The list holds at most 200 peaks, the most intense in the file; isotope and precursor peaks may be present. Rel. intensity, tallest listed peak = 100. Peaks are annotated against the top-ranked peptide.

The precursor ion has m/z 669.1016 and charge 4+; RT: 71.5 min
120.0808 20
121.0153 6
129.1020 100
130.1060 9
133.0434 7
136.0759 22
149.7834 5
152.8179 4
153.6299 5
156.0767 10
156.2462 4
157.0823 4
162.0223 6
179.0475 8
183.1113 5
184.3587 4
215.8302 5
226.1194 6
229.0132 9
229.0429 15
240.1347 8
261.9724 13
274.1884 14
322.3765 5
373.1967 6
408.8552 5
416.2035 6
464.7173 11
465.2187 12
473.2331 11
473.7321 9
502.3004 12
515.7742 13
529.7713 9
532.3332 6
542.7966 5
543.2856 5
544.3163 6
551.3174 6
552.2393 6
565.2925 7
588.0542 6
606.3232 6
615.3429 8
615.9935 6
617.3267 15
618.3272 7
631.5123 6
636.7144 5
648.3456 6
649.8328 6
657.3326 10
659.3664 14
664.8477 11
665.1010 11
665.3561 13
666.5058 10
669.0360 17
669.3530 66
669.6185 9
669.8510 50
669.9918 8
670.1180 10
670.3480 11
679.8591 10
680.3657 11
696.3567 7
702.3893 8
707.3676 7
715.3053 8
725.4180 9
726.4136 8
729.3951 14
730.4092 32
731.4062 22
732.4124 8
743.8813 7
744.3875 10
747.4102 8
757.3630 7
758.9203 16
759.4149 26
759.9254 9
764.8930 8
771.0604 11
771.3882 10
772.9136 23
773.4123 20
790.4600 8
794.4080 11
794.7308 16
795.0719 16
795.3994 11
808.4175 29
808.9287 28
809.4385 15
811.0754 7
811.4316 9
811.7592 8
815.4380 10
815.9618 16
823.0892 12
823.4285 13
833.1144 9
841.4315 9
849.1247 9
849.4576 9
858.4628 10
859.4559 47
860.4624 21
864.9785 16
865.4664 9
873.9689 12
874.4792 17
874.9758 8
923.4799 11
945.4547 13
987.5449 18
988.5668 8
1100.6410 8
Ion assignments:
274.1884 → y2+
502.3004 → y4+
617.3267 → y5+
730.4092 → y6+
859.4559 → y7+
987.5449 → y8+
1100.6410 → y9+
615.3429 → y10++
679.8591 → y11++
729.3951 → y12++
772.9136 → y13++
808.4175 → y14++
864.9785 → y15++
744.3875 → b6+
416.2035 → b7++
945.4547 → b8+
473.2331 → b8++
529.7713 → b9++
565.2925 → b10++
841.4315 → y7-H2O+
226.1194 → b2-H2O+
464.7173 → b8-NH3++
649.8328 → b12-NH3++
664.8477 → precursor-NH3++++
465.2187 → b8-NH3++ 13C
473.7321 → b8++ 13C
618.3272 → y5+ 13C
665.1010 → precursor-NH3++++ 13C
665.3561 → precursor-NH3++++ 13C2
680.3657 → y11++ 13C
731.4062 → y6+ 13C
732.4124 → y6+ 13C2
773.4123 → y13++ 13C
860.4624 → y7+ 13C
Proposed peptide: KDRMVNSNLASVEELKEIDVEVR, probability 99%
Elemental formula: C112H193N33O40S
Calculated mass: 2672.3803 Da
Precursor error: -1.1 ppm
Explained intensity: 32%
Bonds covered: 15 of 22
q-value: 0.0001
Residues the ladder does not order: K1-N6, V20-E21, V22-R23

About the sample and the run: The origin of the sample is Homo sapiens. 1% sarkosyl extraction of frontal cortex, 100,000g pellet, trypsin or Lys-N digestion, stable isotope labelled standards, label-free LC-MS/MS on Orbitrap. Peptides were generated by digestion with Lys-N. Spectra from Orbitrap Eclipse, fragmentation method HCD.